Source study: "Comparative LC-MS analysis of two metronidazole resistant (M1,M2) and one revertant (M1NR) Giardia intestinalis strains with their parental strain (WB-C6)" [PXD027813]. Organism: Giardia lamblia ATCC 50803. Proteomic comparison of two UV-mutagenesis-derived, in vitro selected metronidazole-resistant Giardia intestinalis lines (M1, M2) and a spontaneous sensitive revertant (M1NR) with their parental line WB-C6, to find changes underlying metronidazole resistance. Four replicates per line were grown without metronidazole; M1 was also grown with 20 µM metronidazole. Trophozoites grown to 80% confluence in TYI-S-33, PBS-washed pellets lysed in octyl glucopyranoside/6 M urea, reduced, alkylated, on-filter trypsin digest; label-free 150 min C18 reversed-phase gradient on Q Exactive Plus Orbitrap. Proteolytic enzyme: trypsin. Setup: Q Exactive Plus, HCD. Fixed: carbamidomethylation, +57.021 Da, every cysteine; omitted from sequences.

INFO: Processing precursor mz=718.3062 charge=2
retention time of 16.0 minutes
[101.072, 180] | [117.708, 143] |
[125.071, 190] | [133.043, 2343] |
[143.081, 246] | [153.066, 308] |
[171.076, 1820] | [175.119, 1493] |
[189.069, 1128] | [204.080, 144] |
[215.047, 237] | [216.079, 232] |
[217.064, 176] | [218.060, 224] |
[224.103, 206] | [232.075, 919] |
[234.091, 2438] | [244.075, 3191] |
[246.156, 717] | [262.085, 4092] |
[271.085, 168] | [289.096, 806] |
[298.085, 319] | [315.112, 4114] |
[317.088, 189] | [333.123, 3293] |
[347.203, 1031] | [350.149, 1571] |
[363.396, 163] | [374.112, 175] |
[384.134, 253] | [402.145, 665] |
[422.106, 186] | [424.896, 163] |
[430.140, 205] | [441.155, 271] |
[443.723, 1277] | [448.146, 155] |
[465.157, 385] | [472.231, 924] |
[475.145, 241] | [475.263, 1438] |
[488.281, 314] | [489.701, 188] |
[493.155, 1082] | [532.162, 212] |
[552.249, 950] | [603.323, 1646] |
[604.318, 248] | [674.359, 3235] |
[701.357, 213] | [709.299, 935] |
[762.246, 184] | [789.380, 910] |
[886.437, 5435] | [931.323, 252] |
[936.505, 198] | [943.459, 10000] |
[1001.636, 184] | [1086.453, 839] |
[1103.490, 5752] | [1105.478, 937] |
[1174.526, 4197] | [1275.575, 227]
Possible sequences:
1. CTACGPDAQQTAR (confidence 99%)
PTMs: only the fixed ones
Chemical formula: C54H90N20O22S2
Mass error: -0.1 ppm
Matched intensity: 84%
Backbone bonds with an ion: 12 of 12
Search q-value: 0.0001
Observed mass: 1434.598 Da
Order not fixed by the main ion series: none
Ions assigned: y1 175.119, y2 246.156, y3 347.203, y4 475.263, y5 603.323, y6 674.359, y7 789.380, y8 886.437, y8^2 443.723, y9 943.459, y9^2 472.231, y10 1103.490, y10^2 552.249, y11 1174.526, y12 1275.575, b2 262.085, b3 333.123, b4 493.155, b2-H2O 244.075, b3-H2O 315.112, b4-H2O 475.145, b5-H2O 532.162, a1 133.043, a2 234.091, a4 465.157, p-H2O^2 709.299, int AC-CO 204.080, int CG 218.060, int AC 232.075, int ACG 289.096, int CGPD 430.140, imm(Q) 101.072